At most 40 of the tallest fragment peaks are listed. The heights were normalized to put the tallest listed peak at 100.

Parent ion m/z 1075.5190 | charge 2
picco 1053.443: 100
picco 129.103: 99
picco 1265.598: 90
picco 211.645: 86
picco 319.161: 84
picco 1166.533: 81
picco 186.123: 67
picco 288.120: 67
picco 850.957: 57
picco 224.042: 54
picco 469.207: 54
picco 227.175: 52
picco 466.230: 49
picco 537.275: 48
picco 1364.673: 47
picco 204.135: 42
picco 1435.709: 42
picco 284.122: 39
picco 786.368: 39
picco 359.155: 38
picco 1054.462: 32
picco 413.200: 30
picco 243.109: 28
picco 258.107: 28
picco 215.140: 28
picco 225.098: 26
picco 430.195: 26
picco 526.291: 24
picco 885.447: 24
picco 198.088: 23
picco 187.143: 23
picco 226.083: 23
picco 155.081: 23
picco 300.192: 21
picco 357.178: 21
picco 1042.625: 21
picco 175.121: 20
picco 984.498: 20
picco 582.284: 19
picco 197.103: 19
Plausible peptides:
1. TADAAGLDAVVLGDGTADAFN[Deamidated]GK	99%
Modifications: deamidation on N21
Error: +2.8 ppm
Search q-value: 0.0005
Source protein: 23S rRNA (guanosine(2553)-2'-O)-methyltransferase RlmP (rlmP, P94538)
Protein positions: 124-146
Residues the ladder does not order: T1-D3, G6-D8, G13-D18, G22-K23
Ions assigned:
picco 1053.443: 100 = y11
picco 129.103: 99 = y1-H2O
picco 1265.598: 90 = y13
picco 211.645: 86 = unassigned
picco 319.161: 84 = y3
picco 1166.533: 81 = y12
picco 186.123: 67 = y2-H2O
picco 288.120: 67 = b3
picco 850.957: 57 = unassigned
picco 224.042: 54 = unassigned
picco 469.207: 54 = b6-H2O
picco 227.175: 52 = unassigned
picco 466.230: 49 = y4
picco 537.275: 48 = y5
picco 1364.673: 47 = y14
picco 204.135: 42 = y2
picco 1435.709: 42 = y15
picco 284.122: 39 = unassigned
picco 786.368: 39 = b9
picco 359.155: 38 = b4
picco 1054.462: 32 = unassigned
picco 413.200: 30 = unassigned
picco 243.109: 28 = unassigned
picco 258.107: 28 = int. ADA
picco 215.140: 28 = unassigned
picco 225.098: 26 = unassigned
picco 430.195: 26 = b5
picco 526.291: 24 = unassigned
picco 885.447: 24 = b10
picco 198.088: 23 = unassigned
picco 187.143: 23 = unassigned
picco 226.083: 23 = unassigned
picco 155.081: 23 = b2-H2O
picco 300.192: 21 = unassigned
picco 357.178: 21 = int. AGLD
picco 1042.625: 21 = unassigned
picco 175.121: 20 = unassigned
picco 984.498: 20 = b11
picco 582.284: 19 = b7-H2O
picco 197.103: 19 = unassigned

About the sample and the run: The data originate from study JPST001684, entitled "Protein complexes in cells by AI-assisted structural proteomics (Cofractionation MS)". The analysed material came from Bacillus subtilis subsp. subtilis str. 168. The proteins had been digested by trypsin. The instrument was Q Exactive.